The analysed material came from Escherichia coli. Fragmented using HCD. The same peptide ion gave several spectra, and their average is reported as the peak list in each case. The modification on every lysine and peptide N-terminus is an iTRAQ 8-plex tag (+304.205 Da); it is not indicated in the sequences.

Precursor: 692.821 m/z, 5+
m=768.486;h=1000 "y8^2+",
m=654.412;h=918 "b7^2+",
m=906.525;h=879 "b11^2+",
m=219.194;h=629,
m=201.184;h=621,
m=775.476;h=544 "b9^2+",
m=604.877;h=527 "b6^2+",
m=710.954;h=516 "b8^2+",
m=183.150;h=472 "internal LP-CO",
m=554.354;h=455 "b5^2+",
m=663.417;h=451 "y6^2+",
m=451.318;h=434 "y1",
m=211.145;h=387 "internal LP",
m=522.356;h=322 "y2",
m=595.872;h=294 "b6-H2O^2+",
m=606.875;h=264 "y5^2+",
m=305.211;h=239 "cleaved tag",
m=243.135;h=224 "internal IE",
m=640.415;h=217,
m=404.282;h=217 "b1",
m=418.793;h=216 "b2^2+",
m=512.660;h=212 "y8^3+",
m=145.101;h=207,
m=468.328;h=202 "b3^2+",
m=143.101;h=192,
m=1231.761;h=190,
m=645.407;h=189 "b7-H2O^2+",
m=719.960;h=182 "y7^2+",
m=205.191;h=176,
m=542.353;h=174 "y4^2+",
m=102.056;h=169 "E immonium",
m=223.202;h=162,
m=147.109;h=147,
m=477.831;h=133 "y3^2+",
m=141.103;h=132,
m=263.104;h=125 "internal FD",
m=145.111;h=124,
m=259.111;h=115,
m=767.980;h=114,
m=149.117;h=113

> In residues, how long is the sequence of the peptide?
The peptide has 20 residues.

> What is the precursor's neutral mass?
Taking the proton mass 1.00728 off the m/z and then multiplying by 5 gives 3459.069 Da.

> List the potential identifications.
- VKVGDTVIEFDLPLLEEKAK, very strong, 99%